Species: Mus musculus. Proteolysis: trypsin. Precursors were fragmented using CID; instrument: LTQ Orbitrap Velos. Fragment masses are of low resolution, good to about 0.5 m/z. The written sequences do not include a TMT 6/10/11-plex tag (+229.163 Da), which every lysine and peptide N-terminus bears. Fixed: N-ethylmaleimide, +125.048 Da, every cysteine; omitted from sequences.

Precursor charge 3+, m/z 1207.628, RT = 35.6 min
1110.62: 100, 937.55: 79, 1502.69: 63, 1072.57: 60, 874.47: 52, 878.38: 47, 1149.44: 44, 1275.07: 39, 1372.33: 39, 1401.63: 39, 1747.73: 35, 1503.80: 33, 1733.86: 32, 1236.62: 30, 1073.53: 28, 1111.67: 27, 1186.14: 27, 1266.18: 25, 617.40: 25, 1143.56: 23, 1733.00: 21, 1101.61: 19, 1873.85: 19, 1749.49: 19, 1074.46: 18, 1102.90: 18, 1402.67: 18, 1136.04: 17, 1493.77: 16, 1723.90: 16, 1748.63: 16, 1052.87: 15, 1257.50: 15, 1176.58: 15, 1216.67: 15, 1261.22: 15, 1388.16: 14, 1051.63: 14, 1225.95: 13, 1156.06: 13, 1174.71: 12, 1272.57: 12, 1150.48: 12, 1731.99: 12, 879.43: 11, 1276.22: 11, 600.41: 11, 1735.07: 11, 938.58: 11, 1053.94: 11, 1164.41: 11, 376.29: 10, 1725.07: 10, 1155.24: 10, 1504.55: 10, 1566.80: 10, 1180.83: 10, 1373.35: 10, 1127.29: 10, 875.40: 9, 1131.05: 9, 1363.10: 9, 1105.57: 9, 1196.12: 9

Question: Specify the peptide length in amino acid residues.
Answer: Peptide length = 27 residues.

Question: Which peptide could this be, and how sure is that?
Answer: GSSNTSDRDLAGELDKDETVPENDQIK
Estimated confidence: 0.99

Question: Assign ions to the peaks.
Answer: [(376.29, "y1"), (600.41, "y3-NH3"), (617.40, "y3"), (874.47, "b15++"), (878.38, "b7"), (879.43, "b7 iso1"), (937.55, "y12++"), (1051.63, "y14++"), (1052.87, "b16++"), (1072.57, "y7"), (1073.53, "y7 iso1"), (1101.61, "b17-H2O++"), (1110.62, "b17++"), (1136.04, "y16-NH3++ or y16-H2O++"), (1149.44, "b9"), (1150.48, "b9 iso1"), (1216.67, "b19-H2O++"), (1225.95, "b19++"), (1236.62, "y18++"), (1266.18, "b20-H2O++"), (1272.57, "y9"), (1275.07, "b20++"), (1363.10, "y20-H2O++"), (1372.33, "y20++"), (1388.16, "b22++"), (1401.63, "y10"), (1402.67, "y10 iso1"), (1493.77, "b24-H2O++"), (1502.69, "b24++"), (1566.80, "b25++"), (1747.73, "b15"), (1748.63, "b15 iso1"), (1873.85, "y12")]

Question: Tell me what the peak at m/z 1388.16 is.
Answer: m/z 1388.16 is due to b22++, that is, the first 22 residues (GSSNTSDRDLAGELDKDETVPE), charge 2+.

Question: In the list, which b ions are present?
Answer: b7, b9, b15, b16, b17, b19, b20, b22, b24 and b25.

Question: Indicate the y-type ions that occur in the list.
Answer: y1, y3, y7, y9, y10, y12, y14, y18 and y20.

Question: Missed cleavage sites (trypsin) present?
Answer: The chain stayed uncut after R8 and K16, which makes 2.